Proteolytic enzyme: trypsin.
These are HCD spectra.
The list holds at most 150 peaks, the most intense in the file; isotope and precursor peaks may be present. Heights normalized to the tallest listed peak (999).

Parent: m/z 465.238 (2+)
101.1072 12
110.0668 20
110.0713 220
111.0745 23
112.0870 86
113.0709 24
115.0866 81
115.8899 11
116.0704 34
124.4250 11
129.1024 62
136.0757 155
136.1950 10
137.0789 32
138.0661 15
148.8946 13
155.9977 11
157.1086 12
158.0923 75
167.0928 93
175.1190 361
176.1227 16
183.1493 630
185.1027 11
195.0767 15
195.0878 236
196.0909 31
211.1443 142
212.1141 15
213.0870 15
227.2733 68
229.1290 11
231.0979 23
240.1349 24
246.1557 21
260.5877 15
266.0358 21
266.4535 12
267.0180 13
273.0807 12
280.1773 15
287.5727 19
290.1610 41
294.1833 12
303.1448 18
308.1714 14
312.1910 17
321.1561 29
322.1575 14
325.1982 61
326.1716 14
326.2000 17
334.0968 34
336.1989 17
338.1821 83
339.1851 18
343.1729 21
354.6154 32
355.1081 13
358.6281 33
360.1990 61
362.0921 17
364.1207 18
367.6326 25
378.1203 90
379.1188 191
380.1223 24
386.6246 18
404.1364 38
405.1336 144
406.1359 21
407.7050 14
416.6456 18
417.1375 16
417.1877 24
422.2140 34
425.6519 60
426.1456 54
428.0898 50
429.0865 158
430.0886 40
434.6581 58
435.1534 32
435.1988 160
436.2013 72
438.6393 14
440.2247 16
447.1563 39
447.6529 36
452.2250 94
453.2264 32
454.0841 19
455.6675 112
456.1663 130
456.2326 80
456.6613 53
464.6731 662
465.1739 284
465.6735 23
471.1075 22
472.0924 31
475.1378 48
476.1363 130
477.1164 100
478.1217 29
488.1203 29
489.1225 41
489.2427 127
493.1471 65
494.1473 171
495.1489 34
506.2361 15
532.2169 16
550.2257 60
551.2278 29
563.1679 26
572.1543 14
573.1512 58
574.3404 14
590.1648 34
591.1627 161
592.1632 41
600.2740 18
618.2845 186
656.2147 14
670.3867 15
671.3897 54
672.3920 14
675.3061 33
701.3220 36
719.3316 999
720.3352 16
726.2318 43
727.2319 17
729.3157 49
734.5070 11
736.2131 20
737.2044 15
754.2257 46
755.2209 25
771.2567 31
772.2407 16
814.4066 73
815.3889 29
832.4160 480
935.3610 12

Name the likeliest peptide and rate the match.
1) PLTEENAR 0.99

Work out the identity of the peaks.
imm. R-NH3 (112.0870) | y1-H2O+ (157.1086) | y1-NH3+ (158.0923) | y1+ (175.1190) | y1+ M+1 (176.1227) | a2+ (183.1493) | b2+ (211.1443) | internal TE-H2O (213.0870) | y2-NH3+ (229.1290) | internal TE (231.0979) | y2+ (246.1557) | b3-H2O+ (294.1833) | b3+ (312.1910) | y3-NH3+ (343.1729) | y3+ (360.1990) | y7-H2O++ (407.7050) | prec-H2O++ (456.2326) | y4+ (489.2427) | y5-H2O+ (600.2740) | y5+ (618.2845) | y6-H2O+ (701.3220) | y6+ (719.3316) | y6+ M+1 (720.3352) | y7-H2O+ (814.4066) | y7-NH3+ (815.3889) | y7+ (832.4160)

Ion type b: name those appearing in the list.
b2 and b3.

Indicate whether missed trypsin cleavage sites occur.
No.

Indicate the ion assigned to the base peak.
The annotation at m/z 719.3316 is y6+, which stands for the last 6 residues (TEENAR), charge 1+.

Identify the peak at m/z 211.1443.
m/z 211.1443 is b2+: the first 2 residues (PL), charge 1+.